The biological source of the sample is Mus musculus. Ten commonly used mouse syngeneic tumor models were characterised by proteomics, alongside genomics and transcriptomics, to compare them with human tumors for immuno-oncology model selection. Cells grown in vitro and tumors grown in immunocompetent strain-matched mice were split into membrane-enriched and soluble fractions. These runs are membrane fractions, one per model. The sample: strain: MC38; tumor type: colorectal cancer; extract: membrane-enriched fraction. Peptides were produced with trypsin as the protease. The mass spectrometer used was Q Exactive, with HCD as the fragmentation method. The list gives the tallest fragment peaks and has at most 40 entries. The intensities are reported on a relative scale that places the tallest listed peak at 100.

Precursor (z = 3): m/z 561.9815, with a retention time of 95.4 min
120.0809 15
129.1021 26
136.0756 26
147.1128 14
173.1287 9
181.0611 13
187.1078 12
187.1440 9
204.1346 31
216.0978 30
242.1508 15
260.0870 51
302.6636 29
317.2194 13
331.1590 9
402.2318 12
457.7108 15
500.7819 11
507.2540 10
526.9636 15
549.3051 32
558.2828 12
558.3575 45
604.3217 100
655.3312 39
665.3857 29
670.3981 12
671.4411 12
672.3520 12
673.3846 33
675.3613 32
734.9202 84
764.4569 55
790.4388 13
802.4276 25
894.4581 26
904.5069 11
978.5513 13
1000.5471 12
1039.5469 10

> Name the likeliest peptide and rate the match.
  SQEGRPMQVIGALIGK 0.99

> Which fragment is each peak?
734.9202 is y14^2; 558.3575 is y6; 204.1346 is y2; 216.0978 is b2; 129.1021 is y1-H2O; 242.1508 is int IGA; 457.7108 is b8^2; 147.1128 is y1; 317.2194 is y3; 790.4388 is y15-NH3^2; 671.4411 is y7; 670.3981 is y13^2; 187.1078 is y2-NH3